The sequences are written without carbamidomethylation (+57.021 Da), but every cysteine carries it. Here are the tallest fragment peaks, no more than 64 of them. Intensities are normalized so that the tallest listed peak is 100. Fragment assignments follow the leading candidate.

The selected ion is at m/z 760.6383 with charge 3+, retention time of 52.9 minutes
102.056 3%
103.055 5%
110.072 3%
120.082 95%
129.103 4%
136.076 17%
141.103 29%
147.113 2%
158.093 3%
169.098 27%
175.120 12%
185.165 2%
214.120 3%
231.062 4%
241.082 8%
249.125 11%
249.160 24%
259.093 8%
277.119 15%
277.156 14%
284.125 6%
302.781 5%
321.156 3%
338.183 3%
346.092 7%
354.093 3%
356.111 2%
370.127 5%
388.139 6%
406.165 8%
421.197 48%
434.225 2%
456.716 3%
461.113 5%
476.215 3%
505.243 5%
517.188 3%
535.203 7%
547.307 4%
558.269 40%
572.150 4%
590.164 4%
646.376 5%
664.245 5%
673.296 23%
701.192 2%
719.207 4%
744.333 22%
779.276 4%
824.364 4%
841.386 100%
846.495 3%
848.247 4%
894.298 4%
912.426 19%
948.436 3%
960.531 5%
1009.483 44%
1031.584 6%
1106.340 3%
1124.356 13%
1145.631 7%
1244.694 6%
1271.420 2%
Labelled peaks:
175.120  y1
338.183  y2
558.269  y4
673.296  y5
744.333  y6
841.386  y7
421.197  y7^2
912.426  y8
456.716  y8^2
1009.483  y9
505.243  y9^2
277.119  b2
406.165  b3
535.203  b4
664.245  b5
779.276  b6
894.298  b7
1124.356  b9
1271.420  b10
158.093  y1-17
321.156  y2-17
824.364  y7-17
517.188  b4-18
1106.340  b9-18
249.125  a2
141.103  int. PA-28
169.098  int. PA
231.062  int. DD
241.082  int. EE-18
259.093  int. EE
284.125  int. PAD
346.092  int. DDD
370.127  int. EEE-18
388.139  int. EEE
461.113  int. DDDD
102.056  imm(E)
120.082  imm(F)
136.076  imm(Y)
Proposed peptide: FEEEEDDDDFPAPADGYYR
Chance of being right: 99%
Next best: nothing close
Molecular formula: C100H130N22O40; Monoisotopic mass: 2278.8815 Da; Precursor error: +5.1 ppm; Intensity explained: 83%; Protein: Synaptic vesicle glycoprotein 2A (Sv2a, Q02563); Location: 49-67; Species: Rattus norvegicus

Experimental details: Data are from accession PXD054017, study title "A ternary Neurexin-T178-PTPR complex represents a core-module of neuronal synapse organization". The study covers Mus musculus and Rattus norvegicus. Digestion enzyme: trypsin. Note that fragmentation was by HCD.